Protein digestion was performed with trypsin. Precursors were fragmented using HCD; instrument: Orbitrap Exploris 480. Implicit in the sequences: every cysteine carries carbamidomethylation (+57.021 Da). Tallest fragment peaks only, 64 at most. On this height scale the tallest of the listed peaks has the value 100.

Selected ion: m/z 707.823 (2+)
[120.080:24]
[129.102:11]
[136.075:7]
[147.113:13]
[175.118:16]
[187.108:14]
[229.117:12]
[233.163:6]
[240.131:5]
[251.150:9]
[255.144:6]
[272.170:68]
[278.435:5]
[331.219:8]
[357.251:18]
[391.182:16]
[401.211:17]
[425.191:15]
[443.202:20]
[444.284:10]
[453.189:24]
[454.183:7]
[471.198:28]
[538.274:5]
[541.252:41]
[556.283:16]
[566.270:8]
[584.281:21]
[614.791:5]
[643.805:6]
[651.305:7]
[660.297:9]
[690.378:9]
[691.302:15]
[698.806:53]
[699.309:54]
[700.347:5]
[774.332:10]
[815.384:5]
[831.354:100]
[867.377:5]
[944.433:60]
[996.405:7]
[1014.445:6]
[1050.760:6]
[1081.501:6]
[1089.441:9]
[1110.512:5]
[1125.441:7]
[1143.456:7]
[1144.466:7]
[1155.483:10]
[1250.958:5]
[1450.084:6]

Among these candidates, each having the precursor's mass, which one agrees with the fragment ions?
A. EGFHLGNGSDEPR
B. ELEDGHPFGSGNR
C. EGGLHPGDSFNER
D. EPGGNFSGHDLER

EGFHLGNGSDEPR, candidate A.

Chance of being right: 99%
Peaks accounted for:
175.118  y1 +R
272.170  y2 +P
401.211  y3 +E
660.297  y6 +GSD
774.332  y7 +N
831.354  y8 +G
944.433  y9 +L
1081.501  y10 +H
541.252  y10++
614.791  y11++ +F
471.198  b4
584.281  b5 +L
1014.445  b10
1143.456  b11 +E
255.144  y2-NH3
453.189  b4-H2O
566.270  b5-H2O
996.405  b10-H2O
1125.441  b11-H2O
443.202  a4
556.283  a5
698.806  p-H2O++
699.309  p-NH3++
251.150  internal HL
120.080  immonium F
1144.466  b11 isotope